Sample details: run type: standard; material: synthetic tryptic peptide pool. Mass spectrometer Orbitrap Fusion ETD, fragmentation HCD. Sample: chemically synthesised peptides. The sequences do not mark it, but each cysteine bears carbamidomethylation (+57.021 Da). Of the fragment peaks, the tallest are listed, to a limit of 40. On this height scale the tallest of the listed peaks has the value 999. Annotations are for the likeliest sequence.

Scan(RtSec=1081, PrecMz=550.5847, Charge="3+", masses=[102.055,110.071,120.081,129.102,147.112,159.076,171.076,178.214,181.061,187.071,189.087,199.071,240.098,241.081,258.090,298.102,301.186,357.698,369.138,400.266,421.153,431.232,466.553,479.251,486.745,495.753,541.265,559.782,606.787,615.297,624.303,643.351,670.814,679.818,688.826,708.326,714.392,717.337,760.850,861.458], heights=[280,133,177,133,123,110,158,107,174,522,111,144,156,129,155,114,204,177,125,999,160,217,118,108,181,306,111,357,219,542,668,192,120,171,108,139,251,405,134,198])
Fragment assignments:
- 400.27: y3
- 624.30: y10²⁺
- 615.30: y10-H2O²⁺
- 187.07: internal GE
- 717.34: y12²⁺
- 559.78: y9²⁺
- 495.75: y8²⁺
- 102.06: a1
- 714.39: y6
- 431.23: y7²⁺
- 861.46: y7
- 643.35: y5
- 486.75: y8-H2O²⁺
- 120.08: immonium F
- 357.70: y6²⁺
- 679.82: y11-H2O²⁺
- 199.07: b2-H2O
- 708.33: y12-H2O²⁺
- 760.85: y13²⁺
- 129.10: y1-H2O
- 147.11: y1
- 189.09: a2
- 159.08: internal GE-CO
- 688.83: y11²⁺
Candidate sequences:
1) ESGEEQEFAQDPRK	0.99
PTMs: none | Error: -0.4 ppm | Matched intensity: 74% | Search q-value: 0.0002